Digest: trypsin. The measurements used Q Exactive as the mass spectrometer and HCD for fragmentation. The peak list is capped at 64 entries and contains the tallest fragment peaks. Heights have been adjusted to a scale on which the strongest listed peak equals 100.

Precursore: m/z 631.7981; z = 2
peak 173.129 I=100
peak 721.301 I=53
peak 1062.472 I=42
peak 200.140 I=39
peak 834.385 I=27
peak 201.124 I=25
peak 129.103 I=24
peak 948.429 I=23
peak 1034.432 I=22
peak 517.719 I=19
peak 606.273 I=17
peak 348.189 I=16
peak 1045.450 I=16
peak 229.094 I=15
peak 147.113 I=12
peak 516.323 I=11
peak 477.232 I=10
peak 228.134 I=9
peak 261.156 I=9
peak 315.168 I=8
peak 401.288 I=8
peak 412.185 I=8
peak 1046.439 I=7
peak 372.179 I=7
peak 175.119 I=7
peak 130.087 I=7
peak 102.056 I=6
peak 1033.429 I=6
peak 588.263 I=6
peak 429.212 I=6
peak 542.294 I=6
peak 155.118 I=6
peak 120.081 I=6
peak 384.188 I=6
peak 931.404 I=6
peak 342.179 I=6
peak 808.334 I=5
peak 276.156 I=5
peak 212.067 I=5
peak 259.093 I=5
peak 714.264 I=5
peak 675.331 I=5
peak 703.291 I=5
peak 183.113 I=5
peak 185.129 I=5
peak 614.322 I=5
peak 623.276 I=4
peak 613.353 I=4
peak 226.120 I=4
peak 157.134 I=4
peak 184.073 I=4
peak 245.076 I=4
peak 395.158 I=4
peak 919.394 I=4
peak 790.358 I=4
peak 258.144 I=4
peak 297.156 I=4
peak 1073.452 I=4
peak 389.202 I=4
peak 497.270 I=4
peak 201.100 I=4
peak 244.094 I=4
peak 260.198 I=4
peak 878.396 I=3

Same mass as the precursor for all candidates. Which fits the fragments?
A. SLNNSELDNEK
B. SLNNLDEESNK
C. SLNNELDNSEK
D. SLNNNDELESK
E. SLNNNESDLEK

Pick B, SLNNLDEESNK.

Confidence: very strong
Peaks accounted for: 147.113 = y1 +K | 261.156 = y2 +N | 348.189 = y3 +S | 477.232 = y4 +E | 606.273 = y5 +E | 721.301 = y6 +D | 834.385 = y7 +L | 948.429 = y8 +N | 1062.472 = y9 +N | 201.124 = b2 +SL | 315.168 = b3 +N | 429.212 = b4 +N | 542.294 = b5 +L | 129.103 = y1-H2O | 130.087 = y1-NH3 | 588.263 = y5-H2O | 703.291 = y6-H2O | 931.404 = y8-NH3 | 1045.450 = y9-NH3 | 183.113 = b2-H2O | 297.156 = b3-H2O | 412.185 = b4-NH3 | 173.129 = a2 | 200.140 = LN-CO internal | 201.100 = NN-CO internal | 228.134 = LN internal | 229.094 = NN internal | 245.076 = DE internal | 259.093 = EE internal | 342.179 = LNN internal | 102.056 = Imm-E